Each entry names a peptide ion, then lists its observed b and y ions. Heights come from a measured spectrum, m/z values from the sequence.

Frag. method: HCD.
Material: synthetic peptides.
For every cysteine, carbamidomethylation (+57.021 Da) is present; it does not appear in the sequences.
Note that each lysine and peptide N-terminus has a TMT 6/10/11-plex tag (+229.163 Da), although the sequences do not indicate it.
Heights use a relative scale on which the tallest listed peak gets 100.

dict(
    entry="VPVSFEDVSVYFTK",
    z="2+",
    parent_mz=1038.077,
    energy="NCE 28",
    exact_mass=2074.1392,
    mass=[329.239, 376.276, 426.291, 477.323, 525.360, 612.392, 624.392, 759.460, 787.455, 873.961, 886.524, 888.503, 973.556, 1003.530, 1072.624, 1102.598, 1187.651, 1189.630, 1288.699, 1451.762, 1463.762, 1550.794, 1598.830, 1699.878, 1746.915],
    I=[100, 12, 1, 12, 7, 3, 11, 3, 19, 22, 5, 5, 14, 13, 13, 4, 5, 2, 4, 4, 4, 4, 1, 2, 29],
    annotation=["b1", "y1", "b2", "y2", "b3", "b4", "y3", "b5", "y4", "y13(2+)", "y5", "b6", "y6", "b7", "y7", "b8", "y8", "b9", "b10", "b11", "y10", "y11", "b12", "b13", "y13"]
)

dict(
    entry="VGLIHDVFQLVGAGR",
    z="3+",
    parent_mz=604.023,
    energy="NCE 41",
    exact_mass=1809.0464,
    mass=[175.119, 232.140, 303.178, 329.239, 360.199, 375.247, 386.260, 432.761, 459.267, 482.295, 499.344, 555.829, 572.352, 612.428, 619.858, 700.410, 749.487, 847.478, 864.514, 946.547, 1061.574, 1198.633],
    I=[10, 3, 3, 6, 17, 23, 22, 100, 21, 14, 83, 3, 19, 84, 2, 16, 2, 26, 6, 11, 11, 2],
    annotation=["y1", "y2", "y3", "b1", "y4", "b5(2+)", "b2", "b6(2+)", "y5", "b7(2+)", "b3", "b8(2+)", "y6", "b4", "b9(2+)", "y7", "b5", "y8", "b6", "y9", "y10", "y11"]
)

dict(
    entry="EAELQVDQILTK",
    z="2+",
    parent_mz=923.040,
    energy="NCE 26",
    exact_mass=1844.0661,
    mass=[359.213, 376.276, 430.250, 477.323, 559.292, 590.407, 672.377, 703.492, 800.435, 831.550, 899.504, 946.577, 1014.531, 1045.646, 1142.589, 1173.704, 1255.673, 1286.788, 1368.757, 1415.831, 1469.805, 1486.868],
    I=[44, 59, 27, 68, 66, 68, 49, 23, 57, 100, 51, 52, 99, 39, 24, 32, 33, 24, 25, 9, 14, 17],
    annotation=["b1", "y1", "b2", "y2", "b3", "y3", "b4", "y4", "b5", "y5", "b6", "y6", "b7", "y7", "b8", "y8", "b9", "y9", "b10", "y10", "b11", "y11"]
)

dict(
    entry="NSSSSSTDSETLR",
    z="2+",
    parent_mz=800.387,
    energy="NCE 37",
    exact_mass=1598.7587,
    mass=[175.119, 288.203, 344.213, 389.251, 431.245, 518.277, 605.325, 692.341, 779.373, 821.400, 880.421, 995.464, 1082.496, 1169.528, 1211.522, 1256.560, 1312.570],
    I=[54, 7, 28, 22, 14, 12, 100, 14, 18, 6, 10, 63, 18, 12, 14, 17, 14],
    annotation=["y1", "y2", "b1", "y3", "b2", "b3", "y5", "b5", "b6", "y7", "b7", "y9", "y10", "y11", "b10", "y12", "b11"]
)

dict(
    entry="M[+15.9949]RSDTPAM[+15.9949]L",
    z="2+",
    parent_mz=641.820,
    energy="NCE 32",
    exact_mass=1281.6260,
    mass=[279.137, 368.186, 418.710, 447.227, 502.755, 548.275, 576.273, 735.366, 836.413, 1004.503],
    I=[56, 67, 33, 67, 44, 67, 100, 44, 22, 11],
    annotation=["y2", "b4(2+)", "b5(2+)", "y4", "b7(2+)", "y5", "b8(2+)", "b4", "b5", "b7"]
)